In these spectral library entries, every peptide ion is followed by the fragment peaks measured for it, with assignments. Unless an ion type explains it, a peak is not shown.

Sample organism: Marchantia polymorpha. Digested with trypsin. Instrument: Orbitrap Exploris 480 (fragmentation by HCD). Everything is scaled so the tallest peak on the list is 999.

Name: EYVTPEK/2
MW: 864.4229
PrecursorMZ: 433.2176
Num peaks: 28
129.102 129 y1-H2O
130.086 112 y1-NH3
136.075 286 imm. Y
147.113 248 y1
171.113 70 int. TP-CO
173.128 89 int. VT-CO
183.113 36 int. VT-H2O
199.107 152 int. TP
201.123 133 int. VT
227.102 235 int. PE
258.144 142 y2-H2O
265.118 385 a2
275.102 73 b2-H2O
276.155 151 y2
293.113 66 b2
310.139 47 int. TPE-H2O
328.150 53 int. TPE
355.197 48 y3-H2O
359.689 33 y6-H2O²⁺
368.694 27 y6²⁺
373.207 999 y3
374.171 48 b3-H2O
456.245 97 y4-H2O
474.255 494 y4
475.217 72 b4-H2O
555.312 61 y5-H2O
573.324 152 y5
736.386 32 y6
Probability correct: 99%

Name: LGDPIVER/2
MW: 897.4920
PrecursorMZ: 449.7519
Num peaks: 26
143.118 72 a2
158.092 12 y1-NH3
171.113 148 b2
175.119 159 y1
183.149 137 int. PI-CO
185.092 35 int. DP-CO
211.144 78 int. PI
213.086 24 int. DP
229.118 18 int. VE
270.108 13 int. GDP
286.139 114 b3
287.136 14 y2-NH3
304.161 56 y2
307.186 257 y5²⁺
310.212 24 int. PIV
326.173 22 int. DPI
364.699 10 y6²⁺
383.193 14 b4
386.202 32 y3-NH3
403.229 235 y3
439.253 13 int. PIVE
516.313 184 y4
596.340 32 y5-NH3
613.366 999 y5
728.392 97 y6
785.414 281 y7
Probability correct: 99%

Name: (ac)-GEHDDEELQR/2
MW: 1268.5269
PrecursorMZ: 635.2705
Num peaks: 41
158.092 36 y1-NH3
175.119 264 y1
239.113 24 int. EH-CO
249.098 62 int. EH-H2O
253.093 124 int. HD
267.108 73 int. EH
286.151 80 y2-NH3
303.177 71 y2
338.145 117 a3
348.128 31 b3-H2O
366.140 235 b3
368.119 35 int. HDD
399.235 27 y3-NH3
416.261 144 y3
463.156 27 b4-H2O
481.166 142 b4
489.144 24 int. DDEE
497.162 33 int. EHDD
512.227 74 y8-H2O²⁺
521.232 654 y8²⁺
527.295 17 y4-H2O
545.303 135 y4
576.749 57 y9-H2O²⁺
578.184 32 b5-H2O
585.753 33 y9²⁺
596.196 120 b5
626.264 235 parent-H2O²⁺
656.333 46 y5-H2O
674.345 280 y5
697.241 24 a6
707.225 21 b6-H2O
725.235 96 b6
772.350 28 y6-NH3
789.372 472 y6
836.267 36 b7-H2O
854.279 183 b7
886.388 55 y7-H2O
904.399 999 y7
949.352 21 b8-H2O
967.361 68 b8
1041.458 146 y8
Probability correct: 99%